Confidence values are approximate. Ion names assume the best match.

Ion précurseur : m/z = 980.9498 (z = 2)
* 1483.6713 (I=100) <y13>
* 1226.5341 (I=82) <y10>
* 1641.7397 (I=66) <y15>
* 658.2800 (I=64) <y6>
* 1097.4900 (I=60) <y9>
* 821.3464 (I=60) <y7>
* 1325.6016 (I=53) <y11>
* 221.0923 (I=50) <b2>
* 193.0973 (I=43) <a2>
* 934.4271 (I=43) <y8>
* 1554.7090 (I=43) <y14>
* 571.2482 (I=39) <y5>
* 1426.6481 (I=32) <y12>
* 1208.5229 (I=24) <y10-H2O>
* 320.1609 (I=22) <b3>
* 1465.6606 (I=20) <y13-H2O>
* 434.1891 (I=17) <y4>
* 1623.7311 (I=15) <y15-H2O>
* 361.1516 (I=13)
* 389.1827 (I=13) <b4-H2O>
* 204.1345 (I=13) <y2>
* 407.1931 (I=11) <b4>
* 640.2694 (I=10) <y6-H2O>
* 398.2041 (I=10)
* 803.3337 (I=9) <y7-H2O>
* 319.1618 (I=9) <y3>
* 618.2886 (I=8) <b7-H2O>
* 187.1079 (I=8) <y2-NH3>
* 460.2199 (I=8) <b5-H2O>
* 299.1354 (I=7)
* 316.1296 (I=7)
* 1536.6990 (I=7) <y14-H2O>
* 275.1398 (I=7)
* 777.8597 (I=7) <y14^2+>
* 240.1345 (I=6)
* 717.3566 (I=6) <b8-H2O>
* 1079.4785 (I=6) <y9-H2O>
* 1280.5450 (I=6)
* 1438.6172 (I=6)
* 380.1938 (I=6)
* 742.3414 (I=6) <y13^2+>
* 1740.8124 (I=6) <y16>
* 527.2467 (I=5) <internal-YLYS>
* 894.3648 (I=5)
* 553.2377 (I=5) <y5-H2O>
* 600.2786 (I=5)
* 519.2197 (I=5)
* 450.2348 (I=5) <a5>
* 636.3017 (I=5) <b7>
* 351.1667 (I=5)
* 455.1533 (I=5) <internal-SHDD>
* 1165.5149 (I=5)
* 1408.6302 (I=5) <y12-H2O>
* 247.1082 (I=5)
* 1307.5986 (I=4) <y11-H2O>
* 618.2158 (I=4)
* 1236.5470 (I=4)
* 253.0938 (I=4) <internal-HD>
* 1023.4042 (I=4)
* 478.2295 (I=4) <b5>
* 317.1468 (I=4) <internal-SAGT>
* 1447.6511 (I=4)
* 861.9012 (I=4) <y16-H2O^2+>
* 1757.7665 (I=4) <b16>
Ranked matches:
* GYVSAGTVEYLYSHDDGK 0.99
Molecular formula: C87H125N21O31
Intensity explained: 90%
Cleavages seen: 15 of 17
Taxon: Saccharomyces cerevisiae
Termini: one end was not made by the enzyme
Residues the ladder does not order: G1-Y2, G17-K18

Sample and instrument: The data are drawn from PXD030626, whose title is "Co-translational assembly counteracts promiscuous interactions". Species sampled: Saccharomyces cerevisiae. The sample: material: affinity pull-down eluate. Digestion of the proteins employed trypsin. Instrument of acquisition: Orbitrap Fusion Lumos. The software merged each recognised isotope cluster into one peak at charge 1.